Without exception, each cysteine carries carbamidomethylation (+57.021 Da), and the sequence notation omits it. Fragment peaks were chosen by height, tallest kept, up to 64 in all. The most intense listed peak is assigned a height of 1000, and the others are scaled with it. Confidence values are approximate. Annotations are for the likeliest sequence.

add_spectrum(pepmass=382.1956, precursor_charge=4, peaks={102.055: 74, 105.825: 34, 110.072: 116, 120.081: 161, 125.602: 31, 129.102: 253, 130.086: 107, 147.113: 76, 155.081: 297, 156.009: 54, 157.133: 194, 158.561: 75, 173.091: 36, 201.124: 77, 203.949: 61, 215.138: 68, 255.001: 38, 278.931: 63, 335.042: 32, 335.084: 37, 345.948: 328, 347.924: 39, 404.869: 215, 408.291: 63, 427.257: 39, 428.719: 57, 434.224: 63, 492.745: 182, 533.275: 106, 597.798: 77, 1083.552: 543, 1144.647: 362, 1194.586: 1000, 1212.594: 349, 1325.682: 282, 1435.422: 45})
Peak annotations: a1 at 102.06, H immonium at 110.07, y1-H2O at 129.10, y1-NH3 at 130.09, y1 at 147.11, a2 at 173.09, y10(3+) at 404.87, y7(2+) at 428.72, y4 at 434.22, y8(2+) at 492.75, y9-H2O(2+) at 533.28, y10-H2O(2+) at 597.80, y9 at 1083.55, y10-H2O at 1194.59, y10 at 1212.59, y11 at 1325.68
Proposed sequence: EALEVQREHGTEK
Est. probability: 0.99
Chemical formula: C63H104N20O24; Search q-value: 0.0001; Neutral mass: 1524.753 Da; Order not fixed by the main ion series: E1-A2, R7-H9, G10-E12

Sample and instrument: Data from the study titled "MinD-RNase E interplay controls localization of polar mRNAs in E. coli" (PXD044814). The analysed material came from Escherichia coli. Sample details: strain: chi1488 (minicell-producing); material: minicells (cell poles); extract: anti-GFP pull-down of MS2-GFP-bound RNA, on-bead tryptic digest. Cleavage enzyme: trypsin. Measured on Q Exactive Plus. The peak lists were processed by MaxQuant, which moves fragments of known charge to their 1+ m/z.